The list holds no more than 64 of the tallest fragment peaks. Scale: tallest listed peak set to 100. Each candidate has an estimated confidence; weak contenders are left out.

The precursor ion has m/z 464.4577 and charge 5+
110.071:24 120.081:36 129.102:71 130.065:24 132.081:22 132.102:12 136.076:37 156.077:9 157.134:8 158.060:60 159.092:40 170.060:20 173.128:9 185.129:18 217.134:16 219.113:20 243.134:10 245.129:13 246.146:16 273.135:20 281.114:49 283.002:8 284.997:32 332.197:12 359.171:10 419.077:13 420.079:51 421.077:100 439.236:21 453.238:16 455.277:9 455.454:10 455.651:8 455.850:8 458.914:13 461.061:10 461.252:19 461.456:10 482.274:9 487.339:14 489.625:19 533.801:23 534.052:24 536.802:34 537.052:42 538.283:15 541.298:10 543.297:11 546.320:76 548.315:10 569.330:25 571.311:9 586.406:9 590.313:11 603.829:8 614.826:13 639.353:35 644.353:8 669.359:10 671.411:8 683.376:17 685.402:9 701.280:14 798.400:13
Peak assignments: y1 = 132.102, immonium Y = 136.076, immonium W = 159.092, y2-H2O = 185.129, a3 = 273.135, parent-NH3^5 = 461.061, y4 = 487.339, y5 = 586.406, y10++ = 603.829, y11++ = 639.353
Top hit: WGGKKENLKAAQEEYVKRAL - fairly high
PTMs: none
Elemental formula: C104H168N30O30
Precursor mass error: -0.9 ppm
Backbone bonds with an ion: 5 of 19
From protein: Fructose-bisphosphate aldolase A (ALDOA, P04075)
Location: 314-333
Organism: Homo sapiens
Measured neutral mass: 2317.252 Da

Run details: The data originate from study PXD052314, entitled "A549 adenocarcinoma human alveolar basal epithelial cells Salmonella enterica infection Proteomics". The study covers Escherichia coli and Homo sapiens. Experimental condition: strain: A549; material: cells. The peptides were analyzed without enzymatic digestion. The instrument was Orbitrap Exploris 480, and the fragmentation method was HCD.